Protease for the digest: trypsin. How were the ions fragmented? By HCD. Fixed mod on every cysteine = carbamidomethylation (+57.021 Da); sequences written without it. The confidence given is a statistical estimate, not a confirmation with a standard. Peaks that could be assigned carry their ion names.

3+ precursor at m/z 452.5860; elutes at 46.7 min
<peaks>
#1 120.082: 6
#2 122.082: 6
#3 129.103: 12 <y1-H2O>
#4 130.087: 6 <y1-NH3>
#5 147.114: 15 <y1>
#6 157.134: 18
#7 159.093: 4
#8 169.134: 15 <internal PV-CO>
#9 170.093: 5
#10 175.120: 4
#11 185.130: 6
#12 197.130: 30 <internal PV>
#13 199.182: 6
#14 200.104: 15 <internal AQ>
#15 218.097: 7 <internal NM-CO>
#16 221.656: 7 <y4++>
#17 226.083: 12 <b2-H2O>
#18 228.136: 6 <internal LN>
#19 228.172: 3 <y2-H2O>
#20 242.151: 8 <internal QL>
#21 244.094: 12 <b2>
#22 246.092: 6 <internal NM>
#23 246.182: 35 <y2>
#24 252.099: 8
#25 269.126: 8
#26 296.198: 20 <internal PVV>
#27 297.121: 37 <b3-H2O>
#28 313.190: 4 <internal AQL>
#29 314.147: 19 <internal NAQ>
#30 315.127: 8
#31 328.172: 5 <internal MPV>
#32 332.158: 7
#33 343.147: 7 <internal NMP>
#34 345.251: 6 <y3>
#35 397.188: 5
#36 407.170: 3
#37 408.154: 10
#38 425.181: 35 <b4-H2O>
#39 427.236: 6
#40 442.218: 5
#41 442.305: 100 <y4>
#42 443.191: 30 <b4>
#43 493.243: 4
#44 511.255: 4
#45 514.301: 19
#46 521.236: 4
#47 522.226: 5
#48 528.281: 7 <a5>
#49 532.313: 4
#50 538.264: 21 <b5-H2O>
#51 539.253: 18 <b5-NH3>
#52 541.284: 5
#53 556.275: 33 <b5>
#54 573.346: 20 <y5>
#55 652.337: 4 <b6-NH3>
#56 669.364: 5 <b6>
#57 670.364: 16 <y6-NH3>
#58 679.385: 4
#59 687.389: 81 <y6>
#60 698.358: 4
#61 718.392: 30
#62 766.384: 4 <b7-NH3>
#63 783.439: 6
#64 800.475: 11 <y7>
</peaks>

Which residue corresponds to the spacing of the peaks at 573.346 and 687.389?
Gap: 114.043 | Match: asparagine (N) | Residue mass: 114.043

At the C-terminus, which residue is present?
Lysine (K).

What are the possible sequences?
ENAQLLNMPVVK (prob. 99%)

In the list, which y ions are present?
y1, y2, y3, y4, y5, y6 and y7.

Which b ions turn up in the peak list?
b2, b4, b5 and b6.